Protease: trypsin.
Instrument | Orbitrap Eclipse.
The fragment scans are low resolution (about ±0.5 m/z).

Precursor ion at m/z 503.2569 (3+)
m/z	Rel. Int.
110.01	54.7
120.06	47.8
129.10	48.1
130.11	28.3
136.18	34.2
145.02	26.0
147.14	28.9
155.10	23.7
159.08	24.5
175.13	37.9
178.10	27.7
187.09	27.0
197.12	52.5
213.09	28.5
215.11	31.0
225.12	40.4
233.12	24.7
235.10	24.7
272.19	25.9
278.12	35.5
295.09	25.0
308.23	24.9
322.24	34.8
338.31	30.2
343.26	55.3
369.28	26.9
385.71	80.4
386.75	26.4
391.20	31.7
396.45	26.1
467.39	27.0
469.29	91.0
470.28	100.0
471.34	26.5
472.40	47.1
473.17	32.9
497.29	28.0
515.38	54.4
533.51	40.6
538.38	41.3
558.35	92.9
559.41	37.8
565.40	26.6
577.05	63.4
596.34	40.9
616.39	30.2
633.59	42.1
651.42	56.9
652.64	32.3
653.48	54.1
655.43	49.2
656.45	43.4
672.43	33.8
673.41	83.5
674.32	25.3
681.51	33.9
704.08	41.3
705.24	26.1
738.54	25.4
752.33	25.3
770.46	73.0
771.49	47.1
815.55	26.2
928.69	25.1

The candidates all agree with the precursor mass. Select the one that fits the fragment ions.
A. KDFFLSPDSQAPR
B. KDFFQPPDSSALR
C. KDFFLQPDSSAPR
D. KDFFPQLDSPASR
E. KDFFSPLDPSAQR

Option A, KDFFLSPDSQAPR. Tally of matched b and y ions: 14 for A, 6 for B, 8 for C, 4 for D and 6 for E.

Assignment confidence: 99%
Annotated peaks:
- imm. F, 120.06
- y1+, 175.13
- y2+, 272.19
- y3+, 343.26
- y7++, 385.71
- b3+, 391.20
- y4+, 471.34
- parent-H2O+++, 497.29
- b4+, 538.38
- y5+, 558.35
- b5+, 651.42
- y6+, 673.41
- y6+ isotope, 674.32
- b6+, 738.54
- y7+, 770.46
- y7+ isotope, 771.49